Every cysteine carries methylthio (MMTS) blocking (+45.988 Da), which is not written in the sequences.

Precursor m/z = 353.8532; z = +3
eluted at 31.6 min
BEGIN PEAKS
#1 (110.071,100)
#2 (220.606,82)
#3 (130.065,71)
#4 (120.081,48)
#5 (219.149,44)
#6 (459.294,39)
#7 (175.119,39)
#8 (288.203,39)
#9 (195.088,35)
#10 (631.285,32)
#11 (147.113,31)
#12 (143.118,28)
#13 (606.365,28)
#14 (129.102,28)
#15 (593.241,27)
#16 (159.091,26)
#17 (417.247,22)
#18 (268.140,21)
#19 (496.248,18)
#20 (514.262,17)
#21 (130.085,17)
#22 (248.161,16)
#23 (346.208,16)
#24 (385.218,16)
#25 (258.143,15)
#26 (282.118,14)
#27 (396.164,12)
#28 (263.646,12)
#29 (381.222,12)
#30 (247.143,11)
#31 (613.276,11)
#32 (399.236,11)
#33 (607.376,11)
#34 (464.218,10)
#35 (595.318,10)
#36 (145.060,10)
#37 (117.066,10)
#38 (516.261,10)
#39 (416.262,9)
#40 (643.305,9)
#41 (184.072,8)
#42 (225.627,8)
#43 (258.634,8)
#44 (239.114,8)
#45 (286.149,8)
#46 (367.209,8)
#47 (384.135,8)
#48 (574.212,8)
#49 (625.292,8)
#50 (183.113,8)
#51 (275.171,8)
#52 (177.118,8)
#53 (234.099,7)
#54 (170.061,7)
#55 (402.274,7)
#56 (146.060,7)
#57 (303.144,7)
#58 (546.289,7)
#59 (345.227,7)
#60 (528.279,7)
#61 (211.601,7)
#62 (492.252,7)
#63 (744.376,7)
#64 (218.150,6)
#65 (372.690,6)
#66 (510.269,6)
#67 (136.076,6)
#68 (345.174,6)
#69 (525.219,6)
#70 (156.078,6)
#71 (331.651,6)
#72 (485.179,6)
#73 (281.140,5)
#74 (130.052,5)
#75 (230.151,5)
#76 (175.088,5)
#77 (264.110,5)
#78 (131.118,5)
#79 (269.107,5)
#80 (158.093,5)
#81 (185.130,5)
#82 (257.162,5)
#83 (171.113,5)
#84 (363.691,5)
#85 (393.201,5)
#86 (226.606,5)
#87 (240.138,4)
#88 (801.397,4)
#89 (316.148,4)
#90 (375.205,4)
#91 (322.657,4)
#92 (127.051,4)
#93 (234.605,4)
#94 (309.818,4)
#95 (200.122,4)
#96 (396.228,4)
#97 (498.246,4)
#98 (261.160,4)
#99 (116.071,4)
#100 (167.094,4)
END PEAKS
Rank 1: ERLDEELR - confident, 99%
Molecular formula: C43H74N14O17 | Mass error: +2.0 ppm | Matched intensity: 16% | Bond coverage: 6 of 7 | Measured neutral mass: 1058.538 Da
Peaks accounted for: 175.119 y1, 288.203 y2, 417.247 y3, 546.289 y4, 286.149 b2, 399.236 b3, 200.122 b3(2+), 514.262 b4, 643.305 b5, 158.093 y1-17, 528.279 y4-18, 268.140 b2-18, 381.222 b3-18, 496.248 b4-18, 625.292 b5-18

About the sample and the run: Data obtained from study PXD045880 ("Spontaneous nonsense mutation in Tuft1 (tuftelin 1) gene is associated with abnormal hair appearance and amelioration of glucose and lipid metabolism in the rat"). The sample material stems from Rattus norvegicus. Conditions of this sample: strain: BXH6 recombinant inbred; material: liver; genotype: wild type. Cleaved with trypsin. Instrument = Orbitrap Exploris 480; fragmentation = HCD.